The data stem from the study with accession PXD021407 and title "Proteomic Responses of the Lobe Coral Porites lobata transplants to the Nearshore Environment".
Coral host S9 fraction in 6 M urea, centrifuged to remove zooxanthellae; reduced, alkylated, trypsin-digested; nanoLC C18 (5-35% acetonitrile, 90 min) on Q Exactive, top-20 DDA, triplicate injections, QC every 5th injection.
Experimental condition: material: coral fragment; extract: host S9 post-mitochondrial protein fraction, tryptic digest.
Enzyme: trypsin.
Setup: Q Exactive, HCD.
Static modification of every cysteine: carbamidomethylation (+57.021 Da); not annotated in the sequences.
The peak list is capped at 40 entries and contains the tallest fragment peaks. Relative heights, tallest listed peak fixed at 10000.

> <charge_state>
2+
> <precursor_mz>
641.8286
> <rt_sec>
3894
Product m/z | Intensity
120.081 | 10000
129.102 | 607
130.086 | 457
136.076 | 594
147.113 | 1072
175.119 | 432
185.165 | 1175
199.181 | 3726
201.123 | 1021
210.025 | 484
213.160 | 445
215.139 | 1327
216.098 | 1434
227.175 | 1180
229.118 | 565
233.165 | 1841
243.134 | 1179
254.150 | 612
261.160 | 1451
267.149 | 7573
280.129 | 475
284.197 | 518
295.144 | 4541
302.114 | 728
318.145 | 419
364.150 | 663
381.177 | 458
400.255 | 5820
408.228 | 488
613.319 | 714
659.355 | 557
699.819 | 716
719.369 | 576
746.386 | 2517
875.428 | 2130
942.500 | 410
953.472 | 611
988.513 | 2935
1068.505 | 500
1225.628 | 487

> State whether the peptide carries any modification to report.
No, none.

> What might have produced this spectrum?
FFLESCVPGVK (confidence 0.99)

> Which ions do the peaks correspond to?
120.081: F immonium
129.102: y(1)-H2O
130.086: y(1)-NH3
147.113: y(1)
215.139: int. LE-CO
233.165: int. FL-CO
243.134: int. LE
254.150: int. VPG
261.160: int. FL
267.149: a(2)
295.144: b(2)
400.255: y(4)
408.228: b(3)
659.355: y(6)
746.386: y(7)
875.428: y(8)
988.513: y(9)

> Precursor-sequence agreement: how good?
The m/z calculates to 641.8286, so the error is -0.1 ppm.

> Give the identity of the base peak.
You are looking at F immonium at m/z 120.081, which corresponds to the immonium ion of phenylalanine.

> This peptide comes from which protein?
Transferrin-like domain-containing protein (PLOB_00008571, A0ABN8NAB6), residues 164 to 174.

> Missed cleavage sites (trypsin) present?
Zero missed sites.